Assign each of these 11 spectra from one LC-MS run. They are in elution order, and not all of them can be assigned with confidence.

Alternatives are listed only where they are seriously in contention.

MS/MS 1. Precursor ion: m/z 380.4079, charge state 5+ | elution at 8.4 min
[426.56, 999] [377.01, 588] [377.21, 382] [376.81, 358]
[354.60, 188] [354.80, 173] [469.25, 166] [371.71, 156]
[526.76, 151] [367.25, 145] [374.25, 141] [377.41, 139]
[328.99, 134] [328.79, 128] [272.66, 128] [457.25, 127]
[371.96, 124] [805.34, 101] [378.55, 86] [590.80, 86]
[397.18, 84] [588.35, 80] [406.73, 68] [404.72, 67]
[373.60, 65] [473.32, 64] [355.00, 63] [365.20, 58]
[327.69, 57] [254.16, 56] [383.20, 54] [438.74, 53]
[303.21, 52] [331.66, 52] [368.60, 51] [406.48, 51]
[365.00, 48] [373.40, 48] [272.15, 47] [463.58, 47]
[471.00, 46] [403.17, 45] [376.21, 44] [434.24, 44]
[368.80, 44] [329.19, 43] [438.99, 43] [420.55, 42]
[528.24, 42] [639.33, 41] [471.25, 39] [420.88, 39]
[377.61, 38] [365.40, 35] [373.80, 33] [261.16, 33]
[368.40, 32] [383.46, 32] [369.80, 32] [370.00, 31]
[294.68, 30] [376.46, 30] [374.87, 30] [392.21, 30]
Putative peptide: EERPPRPPREERPPR (tentative)
Fragment ions:
- 254.16: y2-H2O
- 327.69: y5 2+
- 328.79: y13 5+
- 328.99: y13 5+ iso1
- 329.19: y13 5+ iso2
- 354.60: y14 5+
- 354.80: y14 5+ iso1
- 355.00: y14 5+ iso2
- 376.81: p-H2O 5+
- 377.01: p-NH3 5+
- 377.21: p-NH3 5+ iso1
- 377.41: p-NH3 5+ iso2
- 377.61: p-NH3 5+ iso3
- 378.55: y9 3+
- 383.20: b6 2+
- 392.21: y6 2+
- 397.18: b3-H2O
- 471.25: b8-H2O 2+

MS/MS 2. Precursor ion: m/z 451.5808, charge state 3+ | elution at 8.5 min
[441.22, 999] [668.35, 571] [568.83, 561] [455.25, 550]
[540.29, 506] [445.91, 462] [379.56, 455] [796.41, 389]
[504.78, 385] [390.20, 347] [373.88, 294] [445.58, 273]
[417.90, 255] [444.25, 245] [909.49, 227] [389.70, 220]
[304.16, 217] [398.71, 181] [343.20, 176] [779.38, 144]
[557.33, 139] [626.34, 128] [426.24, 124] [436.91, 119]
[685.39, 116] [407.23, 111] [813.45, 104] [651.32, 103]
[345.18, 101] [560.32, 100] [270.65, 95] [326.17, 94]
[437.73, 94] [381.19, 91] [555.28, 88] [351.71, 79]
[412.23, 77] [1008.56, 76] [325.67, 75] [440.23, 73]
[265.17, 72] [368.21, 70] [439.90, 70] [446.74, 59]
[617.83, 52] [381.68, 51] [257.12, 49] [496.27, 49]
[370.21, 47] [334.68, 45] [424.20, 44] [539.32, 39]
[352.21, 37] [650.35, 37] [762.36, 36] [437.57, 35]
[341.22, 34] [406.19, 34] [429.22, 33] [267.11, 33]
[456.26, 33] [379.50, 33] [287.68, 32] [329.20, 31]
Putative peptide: TDKVIQQVHER (firm)
PTMs: none
Mass error: -0.2 ppm
Protein: Alkaline phosphatase (MXAN_1389, Q1DCH7)
Species: Myxococcus xanthus
Fragment ions:
- 257.12: int. QQ
- 267.11: int. HE
- 270.65: y4 2+
- 304.16: y2
- 325.67: y5-H2O 2+
- 326.17: y5-NH3 2+
- 341.22: int. VIQ
- 343.20: b6 2+
- 345.18: b3
- 370.21: int. IQQ
- 379.56: y9 3+
- 389.70: y6-H2O 2+
- 390.20: y6-NH3 2+
- 398.71: y6 2+
- 407.23: b7 2+
- 417.90: y10 3+
- 424.20: y3-NH3
- 426.24: b4-H2O
- 441.22: y3
- 444.25: b4
- 445.58: p-H2O 3+
- 445.91: p-NH3 3+
- 446.74: y7-NH3 2+
- 455.25: y7 2+
- 496.27: y8-NH3 2+
- 504.78: y8 2+
- 539.32: b5-H2O
- 540.29: y4
- 557.33: b5
- 560.32: y9-NH3 2+
- 568.83: y9 2+
- 617.83: y10-NH3 2+
- 626.34: y10 2+
- 651.32: y5-NH3
- 668.35: y5
- 685.39: b6
- 779.38: y6-NH3
- 796.41: y6
- 813.45: b7
- 909.49: y7
- 1008.56: y8

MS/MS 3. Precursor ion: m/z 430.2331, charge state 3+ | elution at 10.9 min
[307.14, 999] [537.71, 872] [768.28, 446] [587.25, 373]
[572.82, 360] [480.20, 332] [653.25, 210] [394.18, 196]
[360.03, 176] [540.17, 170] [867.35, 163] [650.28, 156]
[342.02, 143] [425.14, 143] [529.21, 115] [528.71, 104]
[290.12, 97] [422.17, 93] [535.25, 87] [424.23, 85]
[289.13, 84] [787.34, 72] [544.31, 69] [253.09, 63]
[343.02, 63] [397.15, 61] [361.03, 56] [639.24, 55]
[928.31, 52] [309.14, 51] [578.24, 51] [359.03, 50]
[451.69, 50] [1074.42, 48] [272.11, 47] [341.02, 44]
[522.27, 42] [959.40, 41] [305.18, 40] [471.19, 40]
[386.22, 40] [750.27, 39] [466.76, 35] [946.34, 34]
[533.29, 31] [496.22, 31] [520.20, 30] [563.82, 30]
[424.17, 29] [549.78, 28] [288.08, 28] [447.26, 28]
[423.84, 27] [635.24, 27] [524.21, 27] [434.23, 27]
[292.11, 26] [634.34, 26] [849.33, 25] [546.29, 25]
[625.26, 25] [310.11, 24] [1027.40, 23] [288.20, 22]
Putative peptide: GSGSRPLTVESAK (good)
PTMs: none
Mass error: -0.6 ppm
Protein: Cell division protein FtsZ (ftsZ, Q1D0T7)
Species: Myxococcus xanthus
Fragment ions:
- 305.18: y3
- 424.23: p-H2O 3+
- 434.23: y4
- 533.29: y5
- 544.31: y10 2+
- 563.82: y11-H2O 2+
- 572.82: y11 2+
- 634.34: y6
Probably mixed in: LVDGDHDIDC[Carbamidomethyl]K/3 at m/z 429.53, with y2 307.14, y3 422.17, y4 535.25, y5 650.28, y6 787.34, y9 1074.42

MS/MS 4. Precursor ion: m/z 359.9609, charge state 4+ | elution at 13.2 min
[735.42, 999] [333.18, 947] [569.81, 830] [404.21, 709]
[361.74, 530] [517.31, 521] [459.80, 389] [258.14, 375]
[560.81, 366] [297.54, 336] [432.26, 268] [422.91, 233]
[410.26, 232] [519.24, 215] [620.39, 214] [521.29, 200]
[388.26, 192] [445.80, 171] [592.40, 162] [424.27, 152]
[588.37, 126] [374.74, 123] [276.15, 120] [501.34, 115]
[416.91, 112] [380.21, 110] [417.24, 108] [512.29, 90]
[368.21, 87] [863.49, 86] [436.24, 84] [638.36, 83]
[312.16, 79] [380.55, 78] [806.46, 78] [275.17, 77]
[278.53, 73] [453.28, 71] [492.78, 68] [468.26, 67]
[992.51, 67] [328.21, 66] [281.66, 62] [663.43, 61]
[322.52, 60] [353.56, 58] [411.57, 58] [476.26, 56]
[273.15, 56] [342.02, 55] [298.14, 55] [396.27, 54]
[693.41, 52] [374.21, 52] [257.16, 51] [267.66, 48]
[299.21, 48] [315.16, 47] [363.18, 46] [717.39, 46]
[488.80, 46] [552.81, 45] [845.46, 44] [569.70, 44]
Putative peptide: GLKPGLRPVDAGEK (firm)
PTMs: none
Mass error: -0.2 ppm
Protein: Phosphatidylserine decarboxylase proenzyme (psd, Q1D614)
Species: Myxococcus xanthus
Fragment ions:
- 258.14: y2-H2O
- 275.17: b6-NH3 2+
- 276.15: y2
- 299.21: b3
- 312.16: int. PVD
- 315.16: y3-H2O
- 333.18: y3
- 361.74: b7 2+
- 404.21: y4
- 410.26: b8 2+
- 422.91: y12 3+
- 424.27: int. PGLR
- 436.24: y8 2+
- 453.28: b5
- 459.80: b9 2+
- 468.26: int. RPVD
- 492.78: y9 2+
- 512.29: y10-H2O 2+
- 517.31: b10 2+
- 519.24: y5
- 521.29: y10 2+
- 560.81: y11-H2O 2+
- 569.81: y11 2+
- 620.39: int. PGLRPV
Probably mixed in: KHNLSLLQK/3 at m/z 360.89, with b3 380.21, y3 388.26, y4 501.34, y5 588.37, b6 693.41

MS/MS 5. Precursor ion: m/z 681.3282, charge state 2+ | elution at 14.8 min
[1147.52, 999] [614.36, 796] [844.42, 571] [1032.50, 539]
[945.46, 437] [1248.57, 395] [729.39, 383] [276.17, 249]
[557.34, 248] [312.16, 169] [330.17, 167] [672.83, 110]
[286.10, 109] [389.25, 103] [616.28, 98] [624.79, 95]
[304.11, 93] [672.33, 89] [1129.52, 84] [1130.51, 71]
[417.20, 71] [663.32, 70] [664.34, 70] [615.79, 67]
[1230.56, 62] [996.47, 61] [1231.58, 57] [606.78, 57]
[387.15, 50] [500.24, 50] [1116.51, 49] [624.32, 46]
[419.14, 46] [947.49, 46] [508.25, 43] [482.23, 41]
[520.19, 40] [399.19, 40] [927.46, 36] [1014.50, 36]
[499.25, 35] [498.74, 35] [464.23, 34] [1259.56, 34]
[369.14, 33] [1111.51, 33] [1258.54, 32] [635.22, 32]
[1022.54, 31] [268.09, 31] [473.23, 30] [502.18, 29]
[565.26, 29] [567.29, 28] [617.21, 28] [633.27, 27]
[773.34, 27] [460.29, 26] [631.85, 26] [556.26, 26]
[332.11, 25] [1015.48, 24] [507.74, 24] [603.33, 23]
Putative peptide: ITDSTDDGPALTR (firm)
PTMs: none
Mass error: -3.8 ppm
Fragment ions:
- 276.17: y2
- 286.10: int. TDS-H2O
- 304.11: int. TDS
- 312.16: b3-H2O
- 330.17: b3
- 332.11: int. TDD
- 389.25: y3
- 399.19: b4-H2O
- 417.20: b4
- 419.14: int. DSTD
- 460.29: y4
- 464.23: y9-H2O 2+
- 473.23: y9 2+
- 500.24: b5-H2O
- 507.74: y10-H2O 2+
- 557.34: y5
- 565.26: y11-H2O 2+
- 614.36: y6
- 615.79: y12-H2O 2+
- 616.28: y12-NH3 2+
- 624.79: y12 2+
- 633.27: b6
- 672.33: p-H2O 2+
- 672.83: p-H2O 2+ iso1
- 729.39: y7
- 844.42: y8
- 927.46: y9-H2O
- 945.46: y9
- 1032.50: y10
- 1147.52: y11
- 1230.56: y12-H2O
- 1248.57: y12

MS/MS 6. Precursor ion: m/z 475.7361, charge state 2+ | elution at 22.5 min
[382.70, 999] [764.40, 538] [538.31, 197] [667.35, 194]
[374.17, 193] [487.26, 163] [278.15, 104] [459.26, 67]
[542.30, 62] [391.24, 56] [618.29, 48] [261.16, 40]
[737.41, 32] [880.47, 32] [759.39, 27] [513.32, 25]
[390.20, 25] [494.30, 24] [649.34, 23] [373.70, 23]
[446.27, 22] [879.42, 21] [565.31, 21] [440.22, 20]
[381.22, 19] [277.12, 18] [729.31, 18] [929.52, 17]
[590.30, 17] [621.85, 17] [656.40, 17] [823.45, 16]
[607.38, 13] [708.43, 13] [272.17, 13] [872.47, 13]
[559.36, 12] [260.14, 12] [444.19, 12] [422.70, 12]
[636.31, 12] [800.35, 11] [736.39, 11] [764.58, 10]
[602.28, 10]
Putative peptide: ADPEFLMK (firm)
PTMs: none
Mass error: -0.3 ppm
Protein: Carbonic anhydrase (MXAN_0617, Q1DEN8)
Species: Myxococcus xanthus
Fragment ions:
- 260.14: y2-H2O
- 261.16: int. FL
- 277.12: int. EF
- 278.15: y2
- 373.70: y6-H2O 2+
- 374.17: int. PEF
- 382.70: y6 2+
- 390.20: int. EFL
- 391.24: y3
- 440.22: y7 2+
- 487.26: int. PEFL
- 538.31: y4
- 618.29: int. PEFLM
- 649.34: y5-H2O
- 667.35: y5
- 764.40: y6
- 879.42: y7
Probably mixed in: AGDTILFSK/2 at m/z 476.26, with y3 381.22, y5 607.38, y6 708.43, y7 823.45, y8 880.47

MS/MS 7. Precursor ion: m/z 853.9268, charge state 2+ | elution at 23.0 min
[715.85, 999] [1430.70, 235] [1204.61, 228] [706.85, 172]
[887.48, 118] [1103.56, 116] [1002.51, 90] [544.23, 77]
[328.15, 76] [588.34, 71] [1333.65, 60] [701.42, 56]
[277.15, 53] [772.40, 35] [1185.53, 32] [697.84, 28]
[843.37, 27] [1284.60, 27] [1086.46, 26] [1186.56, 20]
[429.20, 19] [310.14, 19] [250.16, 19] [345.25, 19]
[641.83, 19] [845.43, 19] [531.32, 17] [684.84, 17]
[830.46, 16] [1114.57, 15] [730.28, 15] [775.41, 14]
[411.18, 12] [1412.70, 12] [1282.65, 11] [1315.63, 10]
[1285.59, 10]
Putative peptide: YLPETTDGELGGEVVK (firm)
PTMs: none
Mass error: -1.2 ppm
Protein: Fumarate hydratase class I (fumB, Q1D7K8)
Species: Myxococcus xanthus
Fragment ions:
- 277.15: b2
- 310.14: int. PET-H2O
- 328.15: int. PET
- 345.25: y3
- 429.20: int. PETT
- 531.32: y5
- 544.23: int. PETTD
- 588.34: y6
- 701.42: y7
- 706.85: y14-H2O 2+
- 715.85: y14 2+
- 772.40: y15 2+
- 830.46: y8
- 887.48: y9
- 1002.51: y10
- 1103.56: y11
- 1204.61: y12
- 1315.63: y13-H2O
- 1333.65: y13
- 1412.70: y14-H2O
- 1430.70: y14

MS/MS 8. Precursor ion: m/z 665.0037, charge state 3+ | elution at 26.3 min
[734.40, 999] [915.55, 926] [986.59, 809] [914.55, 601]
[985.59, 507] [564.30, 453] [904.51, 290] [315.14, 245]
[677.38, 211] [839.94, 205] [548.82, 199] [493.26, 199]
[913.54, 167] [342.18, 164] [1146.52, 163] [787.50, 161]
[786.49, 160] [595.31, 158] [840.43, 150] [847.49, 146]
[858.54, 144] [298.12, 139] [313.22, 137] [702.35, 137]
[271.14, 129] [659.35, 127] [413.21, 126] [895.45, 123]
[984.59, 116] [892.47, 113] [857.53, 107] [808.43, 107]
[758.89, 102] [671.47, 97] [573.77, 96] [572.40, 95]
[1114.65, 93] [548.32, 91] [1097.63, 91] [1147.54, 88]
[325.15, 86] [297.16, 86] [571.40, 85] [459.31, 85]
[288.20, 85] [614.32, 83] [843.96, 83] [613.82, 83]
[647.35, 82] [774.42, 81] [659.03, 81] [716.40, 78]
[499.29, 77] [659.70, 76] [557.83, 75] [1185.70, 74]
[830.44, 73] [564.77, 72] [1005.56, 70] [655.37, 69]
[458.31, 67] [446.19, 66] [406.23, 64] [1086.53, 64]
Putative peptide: WQMLKDDATGLGLASSATK (firm)
PTMs: none
Mass error: -4.7 ppm
Protein: Uncharacterized protein (MXAN_3457, Q1D6R9)
Species: Myxococcus xanthus
Fragment ions:
- 298.12: b2-NH3
- 315.14: b2
- 406.23: y4
- 446.19: b3
- 493.26: y5
- 564.30: y6
- 564.77: b10-H2O 2+
- 573.77: b10 2+
- 677.38: y7
- 716.40: y8-H2O
- 734.40: y8
- 774.42: y16 2+
- 839.94: y17 2+
- 847.49: y9
- 895.45: y18-NH3 2+
- 904.51: y10
- 1005.56: y11
- 1146.52: b10

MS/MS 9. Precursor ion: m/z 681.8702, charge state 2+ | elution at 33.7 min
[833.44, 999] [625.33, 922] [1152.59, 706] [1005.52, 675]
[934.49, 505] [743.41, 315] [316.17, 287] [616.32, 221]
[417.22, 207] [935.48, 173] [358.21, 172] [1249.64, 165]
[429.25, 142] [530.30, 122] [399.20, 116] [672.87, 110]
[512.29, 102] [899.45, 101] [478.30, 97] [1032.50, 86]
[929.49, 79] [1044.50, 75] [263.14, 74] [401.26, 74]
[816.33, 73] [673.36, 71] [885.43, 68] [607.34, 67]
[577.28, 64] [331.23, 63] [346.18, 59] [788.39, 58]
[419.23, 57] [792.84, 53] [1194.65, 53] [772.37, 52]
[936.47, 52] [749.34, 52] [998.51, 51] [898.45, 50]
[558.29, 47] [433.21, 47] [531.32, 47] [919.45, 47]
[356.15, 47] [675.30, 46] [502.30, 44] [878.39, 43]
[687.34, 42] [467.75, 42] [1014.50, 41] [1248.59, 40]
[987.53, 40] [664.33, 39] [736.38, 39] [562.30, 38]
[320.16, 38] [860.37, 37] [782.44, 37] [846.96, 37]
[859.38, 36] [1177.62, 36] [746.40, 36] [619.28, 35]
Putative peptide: LPFATPEEFLAK (firm)
PTMs: none
Mass error: +2.0 ppm
Protein: DnaK family protein (MXAN_3778, Q1D5W3)
Species: Myxococcus xanthus
Fragment ions:
- 316.17: int. PFA
- 320.16: int. FAT
- 331.23: y3
- 356.15: int. PEE
- 358.21: b3
- 401.26: a4
- 417.22: y7 2+
- 429.25: b4
- 467.75: y8 2+
- 478.30: y4
- 502.30: a5
- 512.29: b5-H2O
- 530.30: b5
- 607.34: y5
- 616.32: y11-H2O 2+
- 625.33: y11 2+
- 672.87: p-H2O 2+
- 673.36: p-NH3 2+
- 687.34: int. PEEFLA
- 736.38: y6
- 833.44: y7
- 885.43: b8
- 934.49: y8
- 987.53: y9-H2O
- 1005.52: y9
- 1014.50: b9-H2O
- 1032.50: b9
- 1152.59: y10
- 1249.64: y11

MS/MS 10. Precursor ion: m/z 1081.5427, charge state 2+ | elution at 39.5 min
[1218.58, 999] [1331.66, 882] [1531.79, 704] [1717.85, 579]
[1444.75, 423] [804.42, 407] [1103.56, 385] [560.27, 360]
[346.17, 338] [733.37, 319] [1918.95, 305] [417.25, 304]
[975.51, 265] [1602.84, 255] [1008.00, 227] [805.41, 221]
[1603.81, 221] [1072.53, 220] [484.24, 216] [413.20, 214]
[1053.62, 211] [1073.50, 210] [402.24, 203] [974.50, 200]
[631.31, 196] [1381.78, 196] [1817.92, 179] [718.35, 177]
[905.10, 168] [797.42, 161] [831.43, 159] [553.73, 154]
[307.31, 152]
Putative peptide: FPTVDASLIDEGLAAEMGAVR (firm)
PTMs: none
Mass error: -0.8 ppm
Protein: Isoleucine--tRNA ligase (ileS, Q1CZ22)
Species: Myxococcus xanthus
Fragment ions:
- 346.17: b3
- 402.24: y4
- 413.20: int. PTVD
- 484.24: int. PTVDA
- 560.27: b5
- 631.31: b6
- 718.35: b7
- 733.37: y7
- 804.42: y8
- 831.43: b8
- 974.50: y10
- 1008.00: y20 2+
- 1072.53: p-H2O 2+
- 1103.56: y11
- 1218.58: y12
- 1331.66: y13
- 1444.75: y14
- 1531.79: y15
- 1602.84: y16
- 1717.85: y17

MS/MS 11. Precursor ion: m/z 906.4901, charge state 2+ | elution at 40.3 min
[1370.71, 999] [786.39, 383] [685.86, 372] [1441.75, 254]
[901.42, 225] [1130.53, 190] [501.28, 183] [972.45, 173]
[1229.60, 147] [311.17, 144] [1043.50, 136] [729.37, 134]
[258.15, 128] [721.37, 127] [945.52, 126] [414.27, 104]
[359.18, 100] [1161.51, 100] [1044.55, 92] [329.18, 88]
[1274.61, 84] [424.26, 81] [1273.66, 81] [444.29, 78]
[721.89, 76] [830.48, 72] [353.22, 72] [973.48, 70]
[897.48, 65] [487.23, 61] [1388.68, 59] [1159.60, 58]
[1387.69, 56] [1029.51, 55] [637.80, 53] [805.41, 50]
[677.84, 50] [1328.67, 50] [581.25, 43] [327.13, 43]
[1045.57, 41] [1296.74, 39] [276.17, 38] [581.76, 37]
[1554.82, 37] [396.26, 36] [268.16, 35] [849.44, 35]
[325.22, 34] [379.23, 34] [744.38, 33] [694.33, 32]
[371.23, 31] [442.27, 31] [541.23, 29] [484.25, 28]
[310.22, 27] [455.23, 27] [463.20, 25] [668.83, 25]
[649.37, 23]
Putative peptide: GLSIAPNDVDC[Carbamidomethyl]LLGLVR (firm)
PTMs: carbamidomethylation on C11
Mass error: +2.5 ppm
Protein: Tetratricopeptide repeat protein (MXAN_6747, Q1CXK9)
Species: Myxococcus xanthus
Fragment ions:
- 258.15: b3
- 327.13: int. PND
- 353.22: b4-H2O
- 371.23: b4
- 414.27: a5
- 424.26: b5-H2O
- 442.27: b5
- 444.29: y4
- 541.23: int. PNDVD
- 685.86: y12 2+
- 721.37: y13 2+
- 830.48: y7
- 849.44: b9-H2O
- 897.48: p-H2O 2+
- 945.52: y8
- 1159.60: y10
- 1273.66: y11
- 1370.71: y12
- 1441.75: y13
- 1554.82: y14

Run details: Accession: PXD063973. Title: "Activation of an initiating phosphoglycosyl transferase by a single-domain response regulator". The sample was prepared from Myxococcus xanthus DK 1622. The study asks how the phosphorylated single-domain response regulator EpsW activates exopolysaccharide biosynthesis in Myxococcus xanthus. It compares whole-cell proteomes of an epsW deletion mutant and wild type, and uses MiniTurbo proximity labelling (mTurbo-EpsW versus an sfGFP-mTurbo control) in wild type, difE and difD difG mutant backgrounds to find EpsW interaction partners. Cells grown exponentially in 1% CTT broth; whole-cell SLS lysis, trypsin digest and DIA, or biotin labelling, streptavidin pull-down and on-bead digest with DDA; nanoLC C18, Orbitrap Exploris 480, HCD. Digest: trypsin. Tandem mass spectra were obtained on Orbitrap Exploris 480 by means of HCD fragmentation.